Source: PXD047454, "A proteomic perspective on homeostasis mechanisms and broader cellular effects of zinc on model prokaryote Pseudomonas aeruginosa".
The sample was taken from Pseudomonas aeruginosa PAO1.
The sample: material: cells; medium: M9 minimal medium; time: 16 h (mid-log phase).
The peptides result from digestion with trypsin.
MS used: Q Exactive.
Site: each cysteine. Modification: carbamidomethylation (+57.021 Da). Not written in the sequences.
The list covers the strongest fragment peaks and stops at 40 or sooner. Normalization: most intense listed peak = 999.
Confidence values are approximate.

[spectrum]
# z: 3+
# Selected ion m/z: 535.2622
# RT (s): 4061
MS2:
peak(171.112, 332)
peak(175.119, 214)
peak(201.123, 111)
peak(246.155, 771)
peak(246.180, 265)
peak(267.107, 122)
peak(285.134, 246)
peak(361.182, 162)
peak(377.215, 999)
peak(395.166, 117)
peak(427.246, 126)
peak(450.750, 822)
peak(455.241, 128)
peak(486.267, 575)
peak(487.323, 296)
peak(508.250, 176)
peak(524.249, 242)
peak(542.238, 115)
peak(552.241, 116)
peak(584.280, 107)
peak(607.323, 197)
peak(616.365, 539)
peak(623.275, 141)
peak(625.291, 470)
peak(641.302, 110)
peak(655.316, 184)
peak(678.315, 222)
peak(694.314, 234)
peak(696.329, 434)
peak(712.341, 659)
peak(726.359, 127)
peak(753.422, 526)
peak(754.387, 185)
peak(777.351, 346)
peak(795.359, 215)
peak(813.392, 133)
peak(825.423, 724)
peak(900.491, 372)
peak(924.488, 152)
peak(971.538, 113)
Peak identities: 246.155 is y2, 625.291 is y5, 696.329 is y6, 777.351 is b8-H2O, 171.112 is b2, 524.249 is y4, 694.314 is b7, 678.315 is y6-H2O, 795.359 is b8, 175.119 is y1, 361.182 is y3, 623.275 is b6, 395.166 is internal-HDAA, 552.241 is b5, 584.280 is y11²⁺
Sequences that fit:
1. VAEHDAATLATYDAR - very high
PTMs: none
Theoretical neutral mass: 1602.7638 Da
Share of listed intensity explained: 34%
Cleavages seen: 12 of 14
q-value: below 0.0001
Protein match: Probable phosphodiesterase (PA2990, Q9HZL4)
Position in protein: 63-77
Probable second peptide in the scan: VAFHEGALVK, 2+, precursor 535.80. Ions: 246.180 is y2, 455.241 is b4, 487.323 is y5, 616.365 is y6, 641.302 is b6, 712.341 is b7, 753.422 is y7, 825.423 is b8, 900.491 is y8, 924.488 is b9